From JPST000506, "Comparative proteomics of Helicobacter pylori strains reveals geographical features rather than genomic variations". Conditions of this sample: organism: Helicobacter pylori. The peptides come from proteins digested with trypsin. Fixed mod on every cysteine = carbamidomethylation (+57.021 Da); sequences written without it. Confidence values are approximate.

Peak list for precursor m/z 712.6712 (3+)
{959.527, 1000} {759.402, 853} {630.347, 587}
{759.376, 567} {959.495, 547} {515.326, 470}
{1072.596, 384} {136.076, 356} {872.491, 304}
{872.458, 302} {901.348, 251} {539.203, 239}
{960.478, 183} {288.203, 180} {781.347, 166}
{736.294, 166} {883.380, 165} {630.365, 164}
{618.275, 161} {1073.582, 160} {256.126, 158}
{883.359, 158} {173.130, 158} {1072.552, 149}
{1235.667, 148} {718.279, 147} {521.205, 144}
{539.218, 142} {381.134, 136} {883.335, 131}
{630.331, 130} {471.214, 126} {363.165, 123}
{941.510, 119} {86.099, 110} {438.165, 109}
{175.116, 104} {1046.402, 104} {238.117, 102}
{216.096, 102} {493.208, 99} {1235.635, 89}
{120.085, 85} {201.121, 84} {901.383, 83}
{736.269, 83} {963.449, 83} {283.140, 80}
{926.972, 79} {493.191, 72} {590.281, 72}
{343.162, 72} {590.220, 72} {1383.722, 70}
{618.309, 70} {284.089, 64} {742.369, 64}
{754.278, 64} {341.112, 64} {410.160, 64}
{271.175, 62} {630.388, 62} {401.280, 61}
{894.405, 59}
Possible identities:
#1 (pyro)-QGDPGTSQFYLSLEDNLLR [99%]
Molecular formula: C94H142N24O33
Mass error: -11.9 ppm
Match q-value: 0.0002
Protein: Protein translocase subunit SecA (secA, O25475)
Order taken from the database: Q1-D3, S7-F9
Ion assignments: 175.12 = y1; 288.20 = y2; 401.28 = y3; 515.33 = y4; 630.37 = y5; 759.40 = y6; 872.49 = y7; 959.53 = y8; 1072.60 = y9; 1235.67 = y10; 926.97 = y16²⁺; 284.09 = b3; 381.13 = b4; 438.17 = b5; 539.20 = b6; 901.38 = b9; 271.18 = y2-NH3; 742.37 = y6-NH3; 941.51 = y8-H2O; 521.21 = b6-H2O; 736.29 = b8-H2O; 883.36 = b9-H2O; 1046.40 = b10-H2O; 343.16 = int. DNL; 363.17 = int. SQF; 86.10 = imm. L/I; 136.08 = imm. Y